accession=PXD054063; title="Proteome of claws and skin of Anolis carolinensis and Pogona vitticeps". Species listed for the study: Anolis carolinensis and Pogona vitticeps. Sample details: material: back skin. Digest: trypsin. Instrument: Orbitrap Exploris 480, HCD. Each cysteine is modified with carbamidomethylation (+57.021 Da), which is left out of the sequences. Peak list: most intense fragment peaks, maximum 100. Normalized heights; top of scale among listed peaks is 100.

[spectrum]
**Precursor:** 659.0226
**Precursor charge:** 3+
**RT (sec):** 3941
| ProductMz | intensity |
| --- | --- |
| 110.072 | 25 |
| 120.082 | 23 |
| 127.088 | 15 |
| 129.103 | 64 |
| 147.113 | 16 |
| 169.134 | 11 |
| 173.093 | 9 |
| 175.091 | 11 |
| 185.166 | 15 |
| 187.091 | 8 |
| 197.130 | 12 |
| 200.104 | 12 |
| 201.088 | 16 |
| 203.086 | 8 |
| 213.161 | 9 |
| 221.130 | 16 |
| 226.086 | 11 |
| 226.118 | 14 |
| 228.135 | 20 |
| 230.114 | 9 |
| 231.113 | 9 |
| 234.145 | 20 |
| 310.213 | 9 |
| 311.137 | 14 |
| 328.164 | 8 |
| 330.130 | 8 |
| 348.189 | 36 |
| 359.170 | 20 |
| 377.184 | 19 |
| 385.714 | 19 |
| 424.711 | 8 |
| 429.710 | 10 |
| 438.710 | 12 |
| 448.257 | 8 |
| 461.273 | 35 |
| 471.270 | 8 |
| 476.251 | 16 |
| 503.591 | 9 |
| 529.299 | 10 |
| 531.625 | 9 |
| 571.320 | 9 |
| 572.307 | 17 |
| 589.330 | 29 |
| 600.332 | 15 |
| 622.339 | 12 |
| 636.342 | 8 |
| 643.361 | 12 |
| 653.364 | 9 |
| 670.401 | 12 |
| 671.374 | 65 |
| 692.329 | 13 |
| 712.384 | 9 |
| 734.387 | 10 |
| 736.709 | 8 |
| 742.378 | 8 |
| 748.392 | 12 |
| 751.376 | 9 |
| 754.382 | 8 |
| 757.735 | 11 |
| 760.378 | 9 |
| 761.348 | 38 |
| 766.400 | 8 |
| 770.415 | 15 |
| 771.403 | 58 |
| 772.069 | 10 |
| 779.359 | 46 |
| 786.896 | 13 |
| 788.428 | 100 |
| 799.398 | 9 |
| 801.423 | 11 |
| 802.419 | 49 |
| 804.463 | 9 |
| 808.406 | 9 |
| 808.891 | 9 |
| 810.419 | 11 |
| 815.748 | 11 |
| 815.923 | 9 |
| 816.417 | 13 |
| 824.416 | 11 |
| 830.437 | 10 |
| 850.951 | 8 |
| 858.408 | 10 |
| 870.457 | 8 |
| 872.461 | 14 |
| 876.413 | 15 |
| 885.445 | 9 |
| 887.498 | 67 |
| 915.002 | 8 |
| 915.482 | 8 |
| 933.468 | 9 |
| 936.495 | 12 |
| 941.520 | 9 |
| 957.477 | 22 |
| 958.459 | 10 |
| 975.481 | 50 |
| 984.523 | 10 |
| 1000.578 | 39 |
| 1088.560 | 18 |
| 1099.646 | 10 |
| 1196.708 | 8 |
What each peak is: 147.113 y1 +K | 234.145 y2 +S | 348.189 y3 +N | 461.273 y4 +I | 589.330 y5 +Q | 788.428 y7 +QA | 887.498 y8 +V | 1000.578 y9 +L | 1099.646 y10 +V | 1196.708 y11 +P | 377.184 b3 +FTQ | 476.251 b4 +V | 692.329 b6 +TD | 779.359 b7 +S | 876.413 b8 +P | 975.481 b9 +V | 1088.560 b10 +L | 129.103 y1-H2O | 571.320 y5-H2O | 572.307 y5-NH3 | 770.415 y7-H2O | 771.403 y7-NH3 | 385.714 y7-H2O²⁺ | 231.113 b2-H2O | 359.170 b3-H2O | 761.348 b7-H2O | 858.408 b8-H2O | 957.477 b9-H2O | 958.459 b9-NH3 | 221.130 a2 | 448.257 a4 | 169.134 int PV-CO | 185.166 int VL-CO | 197.130 int PV | 200.104 int QA | 213.161 int VL | 228.135 int QV | 230.114 int TQ | 310.213 int PVL | 328.164 int QAQ | 120.082 F immonium
ID: FTQVTDSPVLVQAQINSK, secure, 99%
Chemical formula: C87H143N23O29 | Error: +1.9 ppm | Protein match: Nebulin isoform X1 (NEB, A0ABM5F1Q5) | Neutral mass: 1974.046 Da | Order taken from the database: F1-Q3, T5-D6, Q12-A13